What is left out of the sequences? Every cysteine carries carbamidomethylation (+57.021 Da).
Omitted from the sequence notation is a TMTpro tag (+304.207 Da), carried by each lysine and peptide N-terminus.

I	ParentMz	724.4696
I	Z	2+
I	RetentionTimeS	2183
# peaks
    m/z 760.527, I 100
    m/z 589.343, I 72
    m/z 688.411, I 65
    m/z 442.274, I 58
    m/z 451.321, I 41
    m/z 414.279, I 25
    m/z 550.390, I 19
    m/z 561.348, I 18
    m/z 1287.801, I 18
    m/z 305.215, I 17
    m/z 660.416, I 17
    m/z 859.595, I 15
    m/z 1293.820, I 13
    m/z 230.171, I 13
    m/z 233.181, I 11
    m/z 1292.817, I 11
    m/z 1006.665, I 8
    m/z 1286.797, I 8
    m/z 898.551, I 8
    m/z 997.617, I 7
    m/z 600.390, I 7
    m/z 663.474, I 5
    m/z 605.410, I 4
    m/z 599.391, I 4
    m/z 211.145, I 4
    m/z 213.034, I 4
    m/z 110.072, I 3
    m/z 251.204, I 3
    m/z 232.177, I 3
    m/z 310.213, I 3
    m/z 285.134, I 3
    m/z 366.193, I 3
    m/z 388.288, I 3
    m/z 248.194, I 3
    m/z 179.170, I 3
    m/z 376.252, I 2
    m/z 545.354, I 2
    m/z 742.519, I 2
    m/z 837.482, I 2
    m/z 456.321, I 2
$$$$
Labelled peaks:
110.072  H immonium
211.145  int PL
305.215  intact tag
310.213  int VPL
414.279  a1
442.274  b1
451.321  y1
550.390  y2
561.348  a2
589.343  b2
660.416  a3
663.474  y3
688.411  b3
742.519  y4-H2O
760.527  y4
859.595  y5
898.551  b5
997.617  b6
1006.665  y6
Proposed peptides: {"HFVPLVK": 0.99}
Elemental formula: C58[13C]14H116N12[15N]4O14
Calculated monoisotopic mass: 1446.9208 Da
Explained intensity: 80%
Bond coverage: 6 of 6
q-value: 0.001
From protein: Serine/threonine-protein phosphatase 2A 65 kDa regulatory subunit A alpha isoform (PPP2R1A, P30153)
Position in protein: 127-133
Taxon: Homo sapiens
Specificity: one end was not made by the enzyme
Order taken from the database: none

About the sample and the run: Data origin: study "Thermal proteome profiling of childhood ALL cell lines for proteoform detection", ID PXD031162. Sample source (organism): Homo sapiens. Sample details: material: cells; health: childhood B cell precursor acute lymphoblastic leukemia; extract: soluble protein after heat treatment; fraction: 56. Proteolysis: trypsin. Instrument used: Q Exactive HF. Fragmentation used: HCD.